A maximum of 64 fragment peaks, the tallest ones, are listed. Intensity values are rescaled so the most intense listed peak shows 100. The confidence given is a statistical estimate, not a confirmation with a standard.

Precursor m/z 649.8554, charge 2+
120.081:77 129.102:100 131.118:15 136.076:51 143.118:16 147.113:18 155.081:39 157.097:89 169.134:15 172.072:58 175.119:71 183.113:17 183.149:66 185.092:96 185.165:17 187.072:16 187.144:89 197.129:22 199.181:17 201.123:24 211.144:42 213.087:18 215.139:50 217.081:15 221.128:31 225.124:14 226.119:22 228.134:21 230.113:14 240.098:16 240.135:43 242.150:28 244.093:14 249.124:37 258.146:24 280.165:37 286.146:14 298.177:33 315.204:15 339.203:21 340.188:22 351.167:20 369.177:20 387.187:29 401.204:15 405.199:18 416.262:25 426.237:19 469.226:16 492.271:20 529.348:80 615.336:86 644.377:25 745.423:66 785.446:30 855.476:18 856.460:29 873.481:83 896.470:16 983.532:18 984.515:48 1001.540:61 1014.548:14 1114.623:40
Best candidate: SPLQQTDLLQR
Assignment confidence: 0.99
Modified residues: none
Chemical formula: C55H95N17O19
Mass error: -2.1 ppm
Matched intensity: 39%
Protein match: Fimbrin (AA0117_g4991, A0A4Q4NKE8)
Location: 342-352
Measured neutral mass: 1297.696 Da
Order taken from the database: S1-P2, L9-Q10
Identified fragments:
m/z 185.092: b2
m/z 157.097: a2
m/z 873.481: y7
m/z 529.348: y4
m/z 175.119: y1
m/z 745.423: y6
m/z 1001.540: y8
m/z 984.515: y8-NH3
m/z 1114.623: y9
m/z 280.165: b3-H2O
m/z 298.177: b3
m/z 856.460: y7-NH3
m/z 416.262: y3
m/z 644.377: y5
m/z 339.203: PLQ internal
m/z 492.271: y8-H2O++
m/z 426.237: b4
m/z 855.476: y7-H2O
m/z 983.532: y8-H2O

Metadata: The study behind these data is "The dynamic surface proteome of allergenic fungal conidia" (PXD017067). Sample conditions: organism: Alternaria alternata; material: resting conidia. Enzyme: trypsin. The instrument used was Q Exactive.